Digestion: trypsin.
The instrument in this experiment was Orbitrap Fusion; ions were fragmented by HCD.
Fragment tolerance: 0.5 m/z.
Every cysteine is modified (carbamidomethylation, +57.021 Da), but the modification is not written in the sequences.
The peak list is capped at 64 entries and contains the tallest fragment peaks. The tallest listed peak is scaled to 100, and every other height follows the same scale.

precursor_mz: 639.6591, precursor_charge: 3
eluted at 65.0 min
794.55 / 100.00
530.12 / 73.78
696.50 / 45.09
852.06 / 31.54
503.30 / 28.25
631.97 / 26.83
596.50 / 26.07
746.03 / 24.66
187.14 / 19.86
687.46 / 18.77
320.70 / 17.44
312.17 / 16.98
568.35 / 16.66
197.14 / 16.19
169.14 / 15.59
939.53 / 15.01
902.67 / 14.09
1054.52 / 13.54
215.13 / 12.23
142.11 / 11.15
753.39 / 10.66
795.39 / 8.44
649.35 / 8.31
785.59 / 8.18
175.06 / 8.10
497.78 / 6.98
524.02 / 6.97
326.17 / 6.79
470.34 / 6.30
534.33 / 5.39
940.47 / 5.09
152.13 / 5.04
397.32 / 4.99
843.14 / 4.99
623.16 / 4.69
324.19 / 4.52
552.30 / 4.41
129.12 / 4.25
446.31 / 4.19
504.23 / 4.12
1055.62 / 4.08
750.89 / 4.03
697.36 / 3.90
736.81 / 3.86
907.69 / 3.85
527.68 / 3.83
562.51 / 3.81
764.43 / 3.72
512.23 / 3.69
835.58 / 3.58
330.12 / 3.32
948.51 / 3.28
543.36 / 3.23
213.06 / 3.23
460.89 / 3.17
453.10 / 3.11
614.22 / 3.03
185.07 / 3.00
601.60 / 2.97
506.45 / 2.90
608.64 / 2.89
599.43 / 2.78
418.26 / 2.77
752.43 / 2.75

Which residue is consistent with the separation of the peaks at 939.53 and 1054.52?
Measured gap 114.99 versus residue mass 115.03: a match to aspartate (D).

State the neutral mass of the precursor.
1915.955 Da, from (m/z − 1.00728) × 3.

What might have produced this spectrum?
LTDPVEAHDWLHGSLAR
Confidence: 99%

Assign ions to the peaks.
175.06	y1
187.14	a2
197.14	b2-H2O
215.13	b2
312.17	b3-H2O
320.70	y6 2+
330.12	b3
446.31	y4
470.34	y8 2+
503.30	y5
504.23	y5 isotope
527.68	y9 2+
530.12	y14 3+
568.35	y15 3+
596.50	y10 2+
631.97	y11 2+
687.46	y12-H2O 2+
696.50	y12 2+
746.03	y13 2+
753.39	y7
785.59	y14-H2O 2+
794.55	y14 2+
852.06	y15 2+
902.67	y16 2+
939.53	y8
940.47	y8 isotope
1054.52	y9
1055.62	y9 isotope

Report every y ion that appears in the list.
y1, y4, y5, y6, y7, y8, y9, y10, y11, y12, y13, y14, y15 and y16.

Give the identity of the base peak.
It is y14 2+ at m/z 794.55: the last 14 residues (PVEAHDWLHGSLAR), charge 2+.